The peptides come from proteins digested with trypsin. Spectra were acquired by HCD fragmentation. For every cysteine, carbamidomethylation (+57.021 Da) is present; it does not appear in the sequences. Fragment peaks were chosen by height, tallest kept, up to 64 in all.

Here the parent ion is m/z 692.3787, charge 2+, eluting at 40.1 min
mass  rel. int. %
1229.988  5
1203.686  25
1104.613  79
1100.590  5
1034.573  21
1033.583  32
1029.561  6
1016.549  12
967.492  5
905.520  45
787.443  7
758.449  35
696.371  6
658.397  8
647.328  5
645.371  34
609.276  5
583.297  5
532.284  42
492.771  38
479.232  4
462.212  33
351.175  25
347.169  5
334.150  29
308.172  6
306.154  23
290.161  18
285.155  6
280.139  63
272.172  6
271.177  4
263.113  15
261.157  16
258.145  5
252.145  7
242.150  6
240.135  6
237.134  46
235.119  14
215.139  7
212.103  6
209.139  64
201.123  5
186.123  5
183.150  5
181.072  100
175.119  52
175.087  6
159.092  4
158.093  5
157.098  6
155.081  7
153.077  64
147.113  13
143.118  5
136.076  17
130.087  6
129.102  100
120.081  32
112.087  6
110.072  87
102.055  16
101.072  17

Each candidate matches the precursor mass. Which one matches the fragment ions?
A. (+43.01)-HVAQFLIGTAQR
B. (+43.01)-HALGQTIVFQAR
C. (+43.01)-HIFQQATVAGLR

A. Totals of matched b and y ions: 12 for A, 3 for B and 3 for C.

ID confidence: very high, 99%
Fragment annotation: y1 = 175.119, y5 = 532.284, y6 = 645.371, y7 = 758.449, y8 = 905.520, y9 = 1033.583, y10 = 1104.613, y11 = 1203.686, b1 = 181.072, b2 = 280.139, b3 = 351.175, b4 = 479.232, y1-17 = 158.093, y9-17 = 1016.549, b4-17 = 462.212, b5-17 = 609.276, a1 = 153.077, a2 = 252.145, int. FL = 261.157, int. AQF = 347.169, immonium Q = 101.072, immonium H = 110.072, immonium R-17 = 112.087, immonium F = 120.081